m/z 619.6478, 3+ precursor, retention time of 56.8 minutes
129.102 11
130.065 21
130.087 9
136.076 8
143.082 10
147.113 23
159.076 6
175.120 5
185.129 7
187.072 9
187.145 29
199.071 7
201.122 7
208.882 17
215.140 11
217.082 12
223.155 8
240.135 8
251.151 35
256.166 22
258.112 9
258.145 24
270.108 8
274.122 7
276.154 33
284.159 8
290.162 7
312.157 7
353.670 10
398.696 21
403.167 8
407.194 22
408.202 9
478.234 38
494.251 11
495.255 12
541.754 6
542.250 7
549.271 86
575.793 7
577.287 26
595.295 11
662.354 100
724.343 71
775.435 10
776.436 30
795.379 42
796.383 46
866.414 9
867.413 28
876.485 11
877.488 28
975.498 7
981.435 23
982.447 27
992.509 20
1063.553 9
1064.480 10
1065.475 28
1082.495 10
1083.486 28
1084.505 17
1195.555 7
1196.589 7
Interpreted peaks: 147.113 (y1), 276.154 (y2), 407.194 (y3), 478.234 (y4), 549.271 (y5), 662.354 (y6), 775.435 (y7), 876.485 (y8), 251.151 (b2), 494.251 (b4), 595.295 (b5), 724.343 (b6), 795.379 (b7), 866.414 (b8), 981.435 (b9), 1082.495 (b10), 541.754 (b10^2), 1195.555 (b11), 129.102 (y1-H2O), 130.087 (y1-NH3), 258.145 (y2-H2O), 290.162 (b3-H2O), 577.287 (b5-H2O), 353.670 (b6-H2O^2), 1064.480 (b10-H2O), 223.155 (a2), 143.082 (internal AA), 159.076 (internal AD-CO), 185.129 (internal IA), 187.072 (internal AD), 187.145 (internal TI-CO), 199.071 (internal DT-H2O), 215.140 (internal TI), 217.082 (internal DT), 256.166 (internal IAA), 274.122 (internal AAM), 403.167 (internal AAME), 982.447 (b9 isotope)
Rank 1: HLGWTEAADTIIAAMEK (prob. 99%)
Modifications: none
Molecular formula: C82H129N21O26S
Calculated mass: 1855.9138 Da
Matched intensity: 67%
Bonds covered: 14 of 16
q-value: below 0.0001
Order not shown by the fragments: H1-L2, G3-W4

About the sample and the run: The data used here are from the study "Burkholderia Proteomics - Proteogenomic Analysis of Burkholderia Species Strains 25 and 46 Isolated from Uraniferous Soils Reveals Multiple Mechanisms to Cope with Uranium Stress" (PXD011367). The sample was taken from Burkholderia sp. H5.7(2011). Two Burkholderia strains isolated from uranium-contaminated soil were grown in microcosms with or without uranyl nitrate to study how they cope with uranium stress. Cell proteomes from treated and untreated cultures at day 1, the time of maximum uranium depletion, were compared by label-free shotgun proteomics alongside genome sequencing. Recorded for this sample: strain: SRS-46; genome: SAMN08567954; material: cells; treatment: untreated (no uranium); dose: 0 µM uranium; time: 1 day; medium: 4 M medium with 0.04% yeast extract. Digested with trypsin. MS instrument: Q Exactive.